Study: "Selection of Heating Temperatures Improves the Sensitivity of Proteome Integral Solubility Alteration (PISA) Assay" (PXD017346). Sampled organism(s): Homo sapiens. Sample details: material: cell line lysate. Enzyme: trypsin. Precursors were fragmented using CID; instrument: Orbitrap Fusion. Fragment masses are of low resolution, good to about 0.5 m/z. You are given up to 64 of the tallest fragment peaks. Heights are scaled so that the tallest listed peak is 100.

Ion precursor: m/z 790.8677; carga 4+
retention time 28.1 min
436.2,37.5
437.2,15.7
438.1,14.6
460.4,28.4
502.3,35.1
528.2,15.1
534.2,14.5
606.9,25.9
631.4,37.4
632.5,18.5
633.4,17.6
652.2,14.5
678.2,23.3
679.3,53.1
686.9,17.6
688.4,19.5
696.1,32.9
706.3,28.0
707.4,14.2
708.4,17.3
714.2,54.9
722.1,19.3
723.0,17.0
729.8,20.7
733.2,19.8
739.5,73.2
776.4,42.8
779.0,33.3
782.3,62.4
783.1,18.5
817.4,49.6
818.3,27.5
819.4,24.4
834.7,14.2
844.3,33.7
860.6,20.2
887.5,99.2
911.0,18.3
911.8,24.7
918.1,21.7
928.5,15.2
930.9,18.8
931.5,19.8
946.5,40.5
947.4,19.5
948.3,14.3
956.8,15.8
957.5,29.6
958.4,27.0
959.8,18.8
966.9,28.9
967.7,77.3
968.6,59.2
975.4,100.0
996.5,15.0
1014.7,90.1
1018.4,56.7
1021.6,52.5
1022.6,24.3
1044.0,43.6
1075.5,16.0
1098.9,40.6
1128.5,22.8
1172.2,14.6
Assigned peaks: 502.3 [y(4)], 631.4 [y(5)], 817.4 [y(6)], 946.5 [y(7)], 1075.5 [y(8)], 606.9 [y(9)++], 706.3 [b(4)], 1021.6 [b(7)], 975.4 [b(15)++], 782.3 [b(18)+++], 844.3 [b(19)+++], 928.5 [y(7)-H2O], 688.4 [b(4)-H2O], 460.4 [a(2)], 714.2 [y(17)+++ or y(11)++], 632.5 [y(5) M+1], 707.4 [b(4) M+1], 818.3 [y(6) M+1], 947.4 [y(7) M+1], 1022.6 [b(7) M+1]
Call: [+229.1629]-EEMSLSDLNSQDRVDHEEWEMVPR
Confidence in the match: confident
Chemical formula: C129[13C]4H207N36[15N]O48S2
Mass error: -0.7 ppm
Share of listed intensity explained: 35%
Bond coverage: 8 of 23
Protein match: Starch-binding domain-containing protein 1 (STBD1, O95210)
Protein positions: 185-208
Taxon: Homo sapiens
Precursor neutral mass: 3159.442 Da
Order not fixed by the main ion series: E1-S4, L5-D7, L8-D15, M21-R24